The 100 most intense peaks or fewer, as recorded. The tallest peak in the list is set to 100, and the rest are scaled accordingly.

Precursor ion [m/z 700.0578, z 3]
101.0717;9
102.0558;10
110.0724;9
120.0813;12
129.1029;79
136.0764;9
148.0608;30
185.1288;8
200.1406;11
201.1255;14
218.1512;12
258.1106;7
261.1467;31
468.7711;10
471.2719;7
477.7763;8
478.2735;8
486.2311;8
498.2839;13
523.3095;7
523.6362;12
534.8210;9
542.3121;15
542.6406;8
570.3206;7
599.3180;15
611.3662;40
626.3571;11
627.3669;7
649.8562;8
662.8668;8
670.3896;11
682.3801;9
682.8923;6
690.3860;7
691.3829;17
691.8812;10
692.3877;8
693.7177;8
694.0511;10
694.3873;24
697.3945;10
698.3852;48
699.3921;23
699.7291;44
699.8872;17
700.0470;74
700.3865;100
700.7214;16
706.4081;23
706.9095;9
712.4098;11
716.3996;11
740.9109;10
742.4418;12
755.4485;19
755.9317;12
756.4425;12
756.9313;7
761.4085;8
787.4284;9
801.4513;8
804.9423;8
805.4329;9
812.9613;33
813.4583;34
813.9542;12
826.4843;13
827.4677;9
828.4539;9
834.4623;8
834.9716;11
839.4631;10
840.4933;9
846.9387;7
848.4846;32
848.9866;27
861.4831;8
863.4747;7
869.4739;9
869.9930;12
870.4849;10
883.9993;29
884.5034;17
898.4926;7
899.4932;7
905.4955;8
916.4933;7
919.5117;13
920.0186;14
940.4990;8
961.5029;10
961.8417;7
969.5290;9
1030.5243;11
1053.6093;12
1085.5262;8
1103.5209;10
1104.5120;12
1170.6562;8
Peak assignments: 148.06 (y1), 261.15 (y2), 498.28 (b5), 611.37 (b6), 712.41 (b7), 840.49 (b8), 969.53 (b9), 649.86 (b12++), 706.41 (b13++), 755.93 (b14++), 812.96 (b16++), 848.48 (b17++), 884.00 (b18++), 919.51 (b19++), 827.47 (y17-H2O++), 863.47 (y18-NH3++), 697.39 (b13-H2O++), 839.46 (b17-H2O++), 694.39 (precursor-NH3+++), 101.07 (immonium Q), 102.06 (immonium E), 706.91 (b13++ isotope), 813.46 (b16++ isotope), 813.95 (b16++ 2nd isotope), 848.99 (b17++ isotope), 884.50 (b18++ isotope), 920.02 (b19++ isotope)
Leading candidate: ARQAAITKEISEIVGGAAALE
Conf.: 0.99
PTMs: none
Elemental formula: C90H156N26O31
Matched intensity: 32%
Backbone bonds with an ion: 13 of 20
Protein match: ATP synthase gamma chain (atpG, A0A8S0XUT9)
Residues: 261-281
Neutral mass: 2097.152 Da
Order taken from the database: A1-A5, I10-E12
Another precursor seems to contribute: RVDDLVKQLNEAVEQAAKA (3+, m/z 699.72): 218.15 (y2), 486.23 (b4), 599.32 (b5), 698.39 (b6), 716.40 (y7), 787.43 (y8), 826.48 (b7), 1030.52 (y10)

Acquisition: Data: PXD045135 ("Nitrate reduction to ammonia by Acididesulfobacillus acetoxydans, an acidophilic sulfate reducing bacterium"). Taxon: Acididesulfobacillus acetoxydans. Recorded for this sample: strain: DSM 29876; material: cells; medium: anoxic basal medium with glycerol and yeast extract; time: mid-exponential phase; treatment: sulfate as electron acceptor (20 mM sulfate). Cleaved with trypsin. Spectra were acquired by HCD fragmentation; the instrument was Orbitrap Exploris 480.